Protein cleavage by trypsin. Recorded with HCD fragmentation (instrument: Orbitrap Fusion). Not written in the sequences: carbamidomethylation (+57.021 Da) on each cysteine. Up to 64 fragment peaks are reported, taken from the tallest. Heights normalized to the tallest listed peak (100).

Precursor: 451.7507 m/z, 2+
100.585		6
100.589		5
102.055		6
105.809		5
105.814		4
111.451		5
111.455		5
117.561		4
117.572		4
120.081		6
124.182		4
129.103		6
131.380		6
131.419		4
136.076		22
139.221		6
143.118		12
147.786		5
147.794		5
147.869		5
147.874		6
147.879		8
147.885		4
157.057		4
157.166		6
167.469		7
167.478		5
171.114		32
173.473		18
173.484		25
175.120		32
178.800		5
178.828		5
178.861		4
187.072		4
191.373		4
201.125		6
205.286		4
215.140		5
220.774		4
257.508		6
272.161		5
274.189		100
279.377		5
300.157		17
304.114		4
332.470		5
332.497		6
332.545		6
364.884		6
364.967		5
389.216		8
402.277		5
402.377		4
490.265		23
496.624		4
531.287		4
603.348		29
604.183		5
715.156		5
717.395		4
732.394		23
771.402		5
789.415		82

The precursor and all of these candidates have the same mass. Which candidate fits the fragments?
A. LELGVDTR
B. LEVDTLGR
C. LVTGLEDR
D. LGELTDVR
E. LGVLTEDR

Choice D, LGELTDVR.

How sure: 99%
Peak annotations: y_2+ (274.189) | y_7+ (789.415) | b_2+ (171.114) | y_1+ (175.120) | y_5+ (603.348) | y_6+ (732.394) | y_4+ (490.265) | b_3+ (300.157) | a_2+ (143.118) | y_3+ (389.216) | immonium E (102.055) | y_7-H2O+ (771.402) | int(LT) (215.140) | a_3+ (272.161) | int(GE) (187.072)